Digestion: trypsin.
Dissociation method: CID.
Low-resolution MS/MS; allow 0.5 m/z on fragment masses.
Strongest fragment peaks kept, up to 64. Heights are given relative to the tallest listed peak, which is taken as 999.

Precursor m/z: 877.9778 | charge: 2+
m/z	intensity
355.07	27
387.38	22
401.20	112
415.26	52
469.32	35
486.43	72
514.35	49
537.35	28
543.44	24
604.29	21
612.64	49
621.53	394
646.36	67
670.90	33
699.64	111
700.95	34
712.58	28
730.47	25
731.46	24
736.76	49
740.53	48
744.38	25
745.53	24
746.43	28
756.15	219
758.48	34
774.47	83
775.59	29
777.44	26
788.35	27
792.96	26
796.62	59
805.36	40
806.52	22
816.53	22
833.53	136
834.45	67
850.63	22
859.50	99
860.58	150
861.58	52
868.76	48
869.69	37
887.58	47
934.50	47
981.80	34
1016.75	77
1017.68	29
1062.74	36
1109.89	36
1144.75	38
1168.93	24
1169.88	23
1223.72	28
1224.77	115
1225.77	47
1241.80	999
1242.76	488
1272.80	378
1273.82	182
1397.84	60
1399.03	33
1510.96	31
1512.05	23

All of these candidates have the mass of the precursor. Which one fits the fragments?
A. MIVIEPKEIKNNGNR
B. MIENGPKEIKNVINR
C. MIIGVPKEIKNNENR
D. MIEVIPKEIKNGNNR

Which one? C, MIIGVPKEIKNNENR. Matching b and y ions: 3 for A, 2 for B, 19 for C and 3 for D.

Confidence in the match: confident, 99%
Fragment assignments: 387.38 [a(4)], 401.20 [y(3)-17], 415.26 [b(4)], 486.43 [a(5)], 621.53 [y(10)^2], 646.36 [y(5)], 670.90 [y(11)^2], 699.64 [y(12)^2], 756.15 [y(13)^2], 774.47 [y(6)], 775.59 [y(6) iso1], 850.63 [b(8)-18], 887.58 [y(7)], 981.80 [b(9)], 1109.89 [b(10)], 1144.75 [y(9)], 1224.77 [y(10)-17], 1225.77 [y(10)-17 iso1], 1241.80 [y(10)], 1242.76 [y(10) iso1], 1397.84 [y(12)], 1399.03 [y(12) iso1], 1510.96 [y(13)], 1512.05 [y(13) iso1]